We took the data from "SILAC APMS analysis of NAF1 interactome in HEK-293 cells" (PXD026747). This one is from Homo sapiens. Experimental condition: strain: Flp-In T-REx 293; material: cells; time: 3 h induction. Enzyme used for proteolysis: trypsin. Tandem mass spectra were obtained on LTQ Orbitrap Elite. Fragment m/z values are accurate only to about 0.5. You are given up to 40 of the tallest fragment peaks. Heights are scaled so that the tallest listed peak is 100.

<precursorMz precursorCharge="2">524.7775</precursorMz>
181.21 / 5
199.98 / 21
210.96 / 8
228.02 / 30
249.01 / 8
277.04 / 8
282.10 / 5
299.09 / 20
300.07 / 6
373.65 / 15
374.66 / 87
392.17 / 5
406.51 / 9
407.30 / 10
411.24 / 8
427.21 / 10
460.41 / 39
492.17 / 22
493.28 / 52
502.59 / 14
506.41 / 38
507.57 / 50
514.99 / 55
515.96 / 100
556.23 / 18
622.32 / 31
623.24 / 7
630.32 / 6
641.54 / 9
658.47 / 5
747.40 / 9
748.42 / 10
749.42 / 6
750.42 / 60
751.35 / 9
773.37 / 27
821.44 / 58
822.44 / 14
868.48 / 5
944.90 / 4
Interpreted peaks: 181.21 (y1), 199.98 (a2), 210.96 (b2-NH3), 228.02 (b2), 282.10 (b3-NH3), 299.09 (b3), 411.24 (y7^2+), 427.21 (b4), 493.28 (y4), 515.96 (precursor-H2O^2+), 556.23 (b5), 622.32 (y5), 623.24 (y5 isotope), 750.42 (y6), 751.35 (y6 isotope), 821.44 (y7), 822.44 (y7 isotope), 868.48 (b8)
Sequence: NLAQEPSQR[Label:13C(6)], probability 99%
PTMs: a heavy SILAC label on R9; Elemental formula: C36[13C]6H71N15O16; Theoretical neutral mass: 1047.5405 Da; Error: -0.0 ppm; Share of listed intensity explained: 51%; Bonds covered: 5 of 8; Source protein: Lethal(2) giant larvae protein homolog 1 (LLGL1, Q15334); Organism: Homo sapiens; Measured neutral mass: 1047.540 Da; Residues the ladder does not order: N1-L2, P6-Q8